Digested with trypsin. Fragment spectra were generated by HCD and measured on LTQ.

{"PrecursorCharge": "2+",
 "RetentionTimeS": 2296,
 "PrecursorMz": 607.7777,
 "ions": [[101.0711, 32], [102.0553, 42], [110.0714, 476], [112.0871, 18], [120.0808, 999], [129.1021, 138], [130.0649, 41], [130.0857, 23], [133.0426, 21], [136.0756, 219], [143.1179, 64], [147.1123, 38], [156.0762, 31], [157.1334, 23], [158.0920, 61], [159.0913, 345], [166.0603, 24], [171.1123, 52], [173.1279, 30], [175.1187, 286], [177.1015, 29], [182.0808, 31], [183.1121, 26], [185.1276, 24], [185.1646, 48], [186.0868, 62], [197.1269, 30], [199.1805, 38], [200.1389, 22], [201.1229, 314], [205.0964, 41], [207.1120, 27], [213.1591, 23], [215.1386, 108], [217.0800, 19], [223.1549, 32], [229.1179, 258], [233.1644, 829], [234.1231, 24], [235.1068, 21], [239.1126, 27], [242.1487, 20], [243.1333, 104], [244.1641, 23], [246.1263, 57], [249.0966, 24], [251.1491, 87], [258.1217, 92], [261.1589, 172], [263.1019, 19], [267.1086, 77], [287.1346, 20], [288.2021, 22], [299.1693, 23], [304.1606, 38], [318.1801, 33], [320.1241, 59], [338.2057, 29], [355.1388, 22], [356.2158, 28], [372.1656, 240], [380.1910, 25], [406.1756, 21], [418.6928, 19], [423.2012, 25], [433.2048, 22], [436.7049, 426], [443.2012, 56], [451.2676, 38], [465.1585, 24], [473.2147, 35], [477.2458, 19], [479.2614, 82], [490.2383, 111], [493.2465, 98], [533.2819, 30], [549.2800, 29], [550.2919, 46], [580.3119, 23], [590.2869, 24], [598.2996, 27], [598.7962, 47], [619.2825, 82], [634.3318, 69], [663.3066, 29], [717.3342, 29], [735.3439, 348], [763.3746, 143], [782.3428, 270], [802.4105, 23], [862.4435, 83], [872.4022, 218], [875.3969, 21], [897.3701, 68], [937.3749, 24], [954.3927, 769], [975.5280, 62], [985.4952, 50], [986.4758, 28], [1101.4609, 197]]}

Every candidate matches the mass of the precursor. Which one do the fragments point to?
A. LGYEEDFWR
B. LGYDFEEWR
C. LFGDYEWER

It is C, LFGDYEWER.

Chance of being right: 99%
Fragment ions:
imm E	102.0553
imm R-NH3	112.0871
imm F	120.0808
imm Y	136.0756
y1-NH3	158.0920
imm W	159.0913
y1	175.1187
internal FG-CO	177.1015
internal FG	205.0964
a2	233.1644
b2	261.1589
y2-NH3	287.1346
y2	304.1606
b3	318.1801
internal FGD	320.1241
b4	433.2048
internal GDYE	465.1585
y3-NH3	473.2147
y3	490.2383
y4	619.2825
y5	782.3428
y6	897.3701
y7	954.3927
y8	1101.4609